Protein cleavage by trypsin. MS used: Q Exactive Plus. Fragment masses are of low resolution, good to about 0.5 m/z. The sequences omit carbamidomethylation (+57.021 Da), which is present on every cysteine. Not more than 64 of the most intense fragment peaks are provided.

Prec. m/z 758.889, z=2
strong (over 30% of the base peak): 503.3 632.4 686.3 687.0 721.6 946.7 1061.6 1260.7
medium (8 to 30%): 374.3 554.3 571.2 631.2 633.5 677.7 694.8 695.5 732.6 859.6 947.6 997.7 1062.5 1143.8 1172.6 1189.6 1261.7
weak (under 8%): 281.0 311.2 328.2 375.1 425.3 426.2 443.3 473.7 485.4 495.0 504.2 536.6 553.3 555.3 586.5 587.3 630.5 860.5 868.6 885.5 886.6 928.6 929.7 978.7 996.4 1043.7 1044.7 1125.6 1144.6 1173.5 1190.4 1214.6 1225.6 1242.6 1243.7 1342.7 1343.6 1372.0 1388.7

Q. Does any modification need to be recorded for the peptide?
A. No, none.

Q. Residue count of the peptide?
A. 13 residues long.

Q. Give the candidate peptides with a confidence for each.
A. KQAQDSVKEEAQR
ID confidence: 0.99
Alternative assignments: none in contention

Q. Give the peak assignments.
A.
b3-NH3	311.2
b3	328.2
y3	374.3
y3 iso1	375.1
y4-H2O	485.4
y4	503.3
y4 iso1	504.2
b5-H2O	553.3
b5-NH3	554.3
b5-NH3 iso1	555.3
b5	571.2
y11²⁺	631.2
y5	632.4
y5 iso1	633.5
y12²⁺	694.8
y7	859.6
y7 iso1	860.5
b8-NH3	868.6
b8	885.5
y8-H2O	928.6
y8-H2O iso1	929.7
y8	946.7
y8 iso1	947.6
b9-NH3	997.7
y9-H2O	1043.7
y9	1061.6
y9 iso1	1062.5
b10-H2O	1125.6
b10	1143.8
b10 iso1	1144.6
y10-NH3	1172.6
y10-NH3 iso1	1173.5
y10	1189.6
b11	1214.6
y11-H2O	1242.6
y11	1260.7
y11 iso1	1261.7
b12	1342.7
b12 iso1	1343.6
y12	1388.7

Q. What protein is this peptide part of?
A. Small ribosomal subunit protein uS2 (rpsB, P21464), residues 74 to 86.

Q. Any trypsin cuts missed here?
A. Count: 2. Location: after K1 and K8.

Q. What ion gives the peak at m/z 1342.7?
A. m/z 1342.7 is due to b12, that is, the first 12 residues (KQAQDSVKEEAQ), charge 1+.

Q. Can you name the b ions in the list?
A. b3, b5, b8, b10, b11 and b12.